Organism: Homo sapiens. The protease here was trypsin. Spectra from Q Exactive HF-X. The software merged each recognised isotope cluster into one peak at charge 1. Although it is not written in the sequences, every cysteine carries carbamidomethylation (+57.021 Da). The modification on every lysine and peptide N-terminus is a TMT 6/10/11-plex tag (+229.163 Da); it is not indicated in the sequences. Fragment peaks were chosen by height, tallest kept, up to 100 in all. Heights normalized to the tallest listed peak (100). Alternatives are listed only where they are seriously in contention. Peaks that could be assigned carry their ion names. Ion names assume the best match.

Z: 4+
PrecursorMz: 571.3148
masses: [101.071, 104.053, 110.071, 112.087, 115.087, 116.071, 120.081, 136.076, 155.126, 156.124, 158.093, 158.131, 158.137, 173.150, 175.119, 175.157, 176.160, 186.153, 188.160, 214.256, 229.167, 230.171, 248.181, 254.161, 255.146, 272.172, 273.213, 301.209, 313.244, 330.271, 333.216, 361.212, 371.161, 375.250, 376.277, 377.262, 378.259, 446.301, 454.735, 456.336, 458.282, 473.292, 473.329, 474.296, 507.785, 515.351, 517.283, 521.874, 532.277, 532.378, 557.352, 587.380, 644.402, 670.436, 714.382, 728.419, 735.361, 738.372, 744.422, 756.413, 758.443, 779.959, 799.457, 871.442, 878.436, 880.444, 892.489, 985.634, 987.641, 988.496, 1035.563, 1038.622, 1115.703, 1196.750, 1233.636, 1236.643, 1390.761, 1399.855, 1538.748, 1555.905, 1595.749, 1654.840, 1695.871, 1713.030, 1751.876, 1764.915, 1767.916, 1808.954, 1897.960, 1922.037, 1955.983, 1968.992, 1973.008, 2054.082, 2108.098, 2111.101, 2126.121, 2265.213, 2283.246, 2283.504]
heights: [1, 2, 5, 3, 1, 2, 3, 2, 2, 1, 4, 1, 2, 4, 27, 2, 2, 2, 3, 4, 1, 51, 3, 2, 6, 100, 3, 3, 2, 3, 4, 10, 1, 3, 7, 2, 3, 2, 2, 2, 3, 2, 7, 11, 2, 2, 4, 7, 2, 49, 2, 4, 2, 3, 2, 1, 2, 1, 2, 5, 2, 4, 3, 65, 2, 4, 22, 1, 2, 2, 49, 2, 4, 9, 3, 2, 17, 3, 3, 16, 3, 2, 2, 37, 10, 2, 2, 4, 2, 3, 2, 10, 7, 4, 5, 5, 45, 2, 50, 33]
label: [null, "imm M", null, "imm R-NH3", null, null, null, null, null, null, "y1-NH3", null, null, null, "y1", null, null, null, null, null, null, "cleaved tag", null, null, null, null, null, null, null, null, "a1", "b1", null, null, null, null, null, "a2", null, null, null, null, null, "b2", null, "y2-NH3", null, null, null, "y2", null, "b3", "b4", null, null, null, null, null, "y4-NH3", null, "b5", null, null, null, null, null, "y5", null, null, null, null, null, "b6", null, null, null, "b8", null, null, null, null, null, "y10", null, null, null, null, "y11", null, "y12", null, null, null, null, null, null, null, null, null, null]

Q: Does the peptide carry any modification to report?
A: Modifications to report: none.

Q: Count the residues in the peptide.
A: Residues: 13.

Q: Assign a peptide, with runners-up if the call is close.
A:
  MILGNKCDMNDKR (prob. 0.99)

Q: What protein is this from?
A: Ras-related protein Rab-8B (RAB8B, Q92930), residues 117 to 129.

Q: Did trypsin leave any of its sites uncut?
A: Missed cleavages: 2; C-terminal to K6 and K12.

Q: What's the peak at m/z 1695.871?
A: At m/z 1695.871 the ion is y10, which denotes the last 10 residues (GNKCDMNDKR), charge 1+.

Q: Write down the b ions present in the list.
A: b1, b2, b3, b4, b5, b6 and b8.